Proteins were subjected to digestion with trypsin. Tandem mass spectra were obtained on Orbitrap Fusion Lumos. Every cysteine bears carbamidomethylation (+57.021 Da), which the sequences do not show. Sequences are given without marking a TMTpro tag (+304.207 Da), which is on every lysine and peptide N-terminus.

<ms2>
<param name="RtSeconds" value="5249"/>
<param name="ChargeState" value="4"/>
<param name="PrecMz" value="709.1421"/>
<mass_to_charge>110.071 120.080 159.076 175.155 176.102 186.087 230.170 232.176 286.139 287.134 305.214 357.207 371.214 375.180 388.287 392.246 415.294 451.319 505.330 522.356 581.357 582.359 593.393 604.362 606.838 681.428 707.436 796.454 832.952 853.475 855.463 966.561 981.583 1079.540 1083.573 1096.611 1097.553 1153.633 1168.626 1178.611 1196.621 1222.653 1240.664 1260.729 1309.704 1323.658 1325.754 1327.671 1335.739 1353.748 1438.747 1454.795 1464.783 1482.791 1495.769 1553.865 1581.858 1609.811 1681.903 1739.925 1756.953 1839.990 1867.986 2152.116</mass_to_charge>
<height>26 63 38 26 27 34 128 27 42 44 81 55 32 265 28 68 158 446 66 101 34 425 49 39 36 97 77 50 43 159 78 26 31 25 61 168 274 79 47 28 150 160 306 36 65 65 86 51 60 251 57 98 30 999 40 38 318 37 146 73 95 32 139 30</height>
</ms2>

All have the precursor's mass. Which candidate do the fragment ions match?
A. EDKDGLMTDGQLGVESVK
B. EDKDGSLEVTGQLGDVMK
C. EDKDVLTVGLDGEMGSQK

Answer: B

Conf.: 99%
Assigned peaks: 451.319 y1, 582.359 y2, 681.428 y3, 796.454 y4, 853.475 y5, 966.561 y6, 981.583 b3, 1096.611 b4, 1153.633 b5, 1240.664 b6, 1353.748 b7, 1482.791 b8, 1581.858 b9, 1739.925 b11, 1867.986 b12, 1222.653 b6-H2O, 1335.739 b7-H2O, 1464.783 b8-H2O, 832.952 b10-H2O++, 1325.754 a7, 1454.795 a8, 1553.865 a9, 1839.990 a12, 159.076 int. TG, 186.087 int. GQ, 286.139 int. LGD, 287.134 int. TGQ, 305.214 intact tag